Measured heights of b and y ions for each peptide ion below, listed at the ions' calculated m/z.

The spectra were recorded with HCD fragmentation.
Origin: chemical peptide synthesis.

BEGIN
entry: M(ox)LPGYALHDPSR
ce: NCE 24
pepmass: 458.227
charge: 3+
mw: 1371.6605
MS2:
175.119 0.018 y_1+
261.127 0.103 b_2+
306.148 0.019 y_5++
359.204 0.167 y_3+
479.741 0.034 y_8++
508.251 0.059 y_9++
556.778 1.000 y_10++
611.290 0.083 y_5+
613.320 0.028 y_11++
724.374 0.038 y_6+
795.411 0.038 y_7+
958.474 0.008 y_8+
1015.496 0.009 y_9+
END

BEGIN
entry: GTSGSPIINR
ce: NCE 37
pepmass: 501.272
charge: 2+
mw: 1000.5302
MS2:
159.076 0.129 b_2+
175.119 0.190 y_1+
246.108 0.011 b_3+
289.162 0.109 y_2+
303.130 0.011 b_4+
306.695 0.233 y_5++
350.211 0.009 y_6++
390.162 0.015 b_5+
402.246 0.282 y_3+
515.330 0.198 y_4+
612.383 1.000 y_5+
699.415 0.142 y_6+
756.436 0.250 y_7+
843.468 0.347 y_8+
END

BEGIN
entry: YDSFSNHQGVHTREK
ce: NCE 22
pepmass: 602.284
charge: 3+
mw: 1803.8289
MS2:
279.098 0.307 b_2+
335.685 0.027 y_5++
366.130 0.085 b_3+
413.730 0.012 y_7++
477.759 0.031 y_8++
513.198 0.009 b_4+
533.304 0.009 y_4+
546.289 0.037 y_9++
568.244 0.021 b_10++
603.310 0.112 y_10++
636.773 0.029 b_11++
646.826 0.342 y_11++
670.363 0.048 y_5+
720.361 0.235 y_12++
763.877 1.000 y_13++
821.390 0.378 y_14++
829.869 0.020 b_14++
851.332 0.009 b_7+
979.390 0.010 b_8+
1135.480 0.011 b_10+
END

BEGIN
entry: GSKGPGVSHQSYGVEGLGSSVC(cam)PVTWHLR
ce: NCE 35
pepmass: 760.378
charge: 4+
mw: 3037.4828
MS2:
137.081 0.024 b_3++
175.119 0.359 y_1+
288.203 0.080 y_2+
330.177 0.066 b_4+
425.262 0.152 y_3+
454.759 0.113 y_7++
534.774 0.083 y_8++
583.320 0.057 b_7+
584.308 0.045 y_9++
611.341 0.212 y_4+
621.797 0.210 b_13++
671.331 0.203 b_14++
671.340 0.203 y_11++
712.389 0.452 y_5+
735.852 0.134 b_15++
743.352 0.059 b_23+++
764.363 0.336 b_16++
807.411 0.085 b_9+
811.457 0.178 y_6+
820.905 0.067 b_17++
849.416 0.134 b_18++
849.425 0.134 y_15++
908.510 1.000 y_7+
935.469 0.073 b_10+
936.448 0.098 b_20++
1068.541 0.395 y_8+
1167.609 0.067 y_9+
1341.655 0.050 b_14+
1341.673 0.050 y_11+
1398.695 0.071 y_12+
END

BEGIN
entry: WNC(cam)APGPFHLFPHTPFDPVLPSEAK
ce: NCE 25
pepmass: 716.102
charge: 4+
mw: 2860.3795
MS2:
147.113 0.147 y_1+
218.150 0.269 y_2+
266.142 0.067 y_5++
301.130 0.433 b_2+
420.745 0.319 y_8++
461.160 0.203 b_3+
478.258 0.042 y_9++
521.243 0.047 b_13+++
531.277 0.477 y_5+
532.197 0.131 b_4+
534.229 0.066 b_9++
554.926 0.128 b_14+++
600.319 1.000 y_11++
644.361 0.254 y_6+
650.843 0.218 y_12++
674.642 0.361 b_17+++
712.832 0.293 b_12++
740.016 0.066 b_19+++
743.430 0.078 y_7+
767.899 0.093 y_14++
777.404 0.692 y_21+++
801.083 0.341 y_22+++
831.885 0.262 b_14++
840.483 0.836 y_8+
854.426 0.541 y_23+++
892.441 0.383 y_24+++
897.975 0.066 y_16++
905.765 0.102 b_24+++
955.509 0.133 y_9+
1011.459 0.151 b_17++
1102.578 0.065 y_10+
1109.520 0.096 b_19++
1165.602 0.121 y_21++
1199.631 0.183 y_11+
END

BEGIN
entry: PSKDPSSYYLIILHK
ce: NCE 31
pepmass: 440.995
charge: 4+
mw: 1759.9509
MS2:
147.113 0.086 y_1+
157.097 0.034 b_3++
185.092 0.068 b_2+
199.132 0.015 y_3++
214.611 0.075 b_4++
255.674 0.111 y_4++
284.172 0.609 y_2+
306.653 0.031 b_6++
312.216 0.084 y_5++
313.187 0.045 b_3+
350.169 0.022 b_7++
368.758 0.015 y_6++
397.256 0.579 y_3+
428.214 0.108 b_4+
431.701 0.355 b_8++
450.289 0.024 y_7++
510.340 1.000 y_4+
513.232 0.525 b_9++
531.821 0.022 y_8++
569.774 0.211 b_10++
612.299 0.062 b_6+
623.424 0.490 y_5+
626.316 0.026 b_11++
667.379 0.026 y_11++
699.331 0.050 b_7+
736.508 0.100 y_6+
862.394 0.303 b_8+
899.571 0.035 y_7+
1025.457 0.181 b_9+
1138.542 0.076 b_10+
END

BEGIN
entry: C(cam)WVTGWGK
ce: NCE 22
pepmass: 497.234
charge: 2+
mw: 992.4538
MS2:
147.113 0.225 y_1+
204.134 0.220 y_2+
347.117 0.435 b_2+
417.219 0.043 y_7++
446.186 0.149 b_3+
447.235 0.170 y_4+
548.283 0.590 y_5+
647.351 1.000 y_6+
END

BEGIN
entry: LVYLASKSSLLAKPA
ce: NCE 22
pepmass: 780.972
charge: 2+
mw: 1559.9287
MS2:
187.108 1.000 y_2+
213.160 0.108 b_2+
315.203 0.304 y_3+
376.223 0.221 b_3+
386.240 0.083 y_4+
489.307 0.115 b_4+
499.324 0.085 y_5+
560.344 0.121 b_5+
588.355 0.086 b_11++
623.874 0.211 b_12++
674.895 0.369 y_13++
687.921 0.362 b_13++
786.472 0.094 y_8+
1001.599 0.173 y_10+
1062.619 0.119 b_10+
1072.636 0.155 y_11+
1175.703 0.428 b_11+
1246.741 0.743 b_12+
1374.836 0.553 b_13+
END

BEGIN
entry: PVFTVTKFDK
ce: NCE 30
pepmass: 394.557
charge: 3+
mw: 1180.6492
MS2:
147.113 0.519 y_1+
197.128 0.804 b_2+
262.140 0.358 y_2+
269.155 0.044 y_4++
319.679 0.135 y_5++
344.197 0.418 b_3+
369.213 0.113 y_6++
409.208 0.986 y_3+
419.737 0.314 y_7++
445.245 0.565 b_4+
493.271 0.635 y_8++
518.279 0.039 b_9++
537.303 0.433 y_4+
542.805 0.113 y_9++
544.313 0.071 b_5+
638.351 1.000 y_5+
737.419 0.615 y_6+
838.467 0.894 y_7+
985.535 0.189 y_8+
END

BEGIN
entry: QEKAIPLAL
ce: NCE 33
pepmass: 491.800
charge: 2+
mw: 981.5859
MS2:
132.102 1.000 y_1+
203.139 0.972 y_2+
258.108 0.118 b_2+
285.666 0.007 b_5++
316.223 0.027 y_3+
334.192 0.407 b_6++
386.203 0.039 b_3+
390.734 0.079 b_7++
413.276 0.237 y_4+
426.253 0.029 b_8++
457.241 0.229 b_4+
570.325 0.416 b_5+
667.377 0.217 b_6+
725.492 0.029 y_7+
780.461 0.236 b_7+
851.499 0.109 b_8+
854.535 0.012 y_8+
END

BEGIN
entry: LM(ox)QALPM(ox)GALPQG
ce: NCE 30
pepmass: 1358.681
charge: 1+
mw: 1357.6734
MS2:
261.127 0.095 b_2+
301.151 0.475 y_3+
389.185 0.248 b_3+
414.235 0.134 y_4+
460.222 0.627 b_4+
542.293 0.026 y_6+
573.307 0.324 b_5+
670.359 0.100 b_6+
786.381 1.000 y_8+
874.416 0.062 b_8+
899.466 0.061 y_9+
945.453 0.300 b_9+
1058.537 0.208 b_10+
END

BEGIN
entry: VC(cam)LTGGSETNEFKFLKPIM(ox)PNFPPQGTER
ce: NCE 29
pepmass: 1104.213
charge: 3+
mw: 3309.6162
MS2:
175.119 0.112 y_1+
260.106 1.000 b_2+
373.190 0.303 b_3+
474.238 0.180 b_4+
571.783 0.066 y_10++
750.369 0.294 y_13++
784.395 0.544 y_7+
814.417 0.166 y_14++
905.403 0.068 b_9+
931.463 0.137 y_8+
944.493 0.176 y_16++
1008.540 0.078 y_17++
1082.075 0.143 y_18++
1142.559 0.714 y_10+
1203.617 0.105 y_20++
1254.141 0.114 y_21++
1289.594 0.127 y_11+
1318.662 0.073 y_22++
1362.178 0.147 y_23++
1390.689 0.182 y_24++
1419.200 0.358 y_25++
1469.724 0.466 y_26++
1499.731 0.384 y_13+
1526.266 0.271 y_27++
1627.826 0.081 y_14+
END

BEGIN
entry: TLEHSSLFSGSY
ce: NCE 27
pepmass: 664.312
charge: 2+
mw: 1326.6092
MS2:
182.081 1.000 y_1+
215.139 0.065 b_2+
269.113 0.646 y_2+
326.135 0.139 y_3+
344.182 0.013 b_3+
384.698 0.003 b_7++
413.167 0.142 y_4+
458.232 0.014 b_8++
481.241 0.066 b_4+
501.748 0.018 b_9++
530.259 0.019 b_10++
560.235 0.048 y_5+
568.273 0.067 b_5+
573.775 0.013 b_11++
655.305 0.073 b_6+
673.319 0.010 y_6+
768.389 0.143 b_7+
915.457 0.126 b_8+
1002.489 0.043 b_9+
1059.510 0.039 b_10+
1113.485 0.006 y_10+
1146.543 0.029 b_11+
END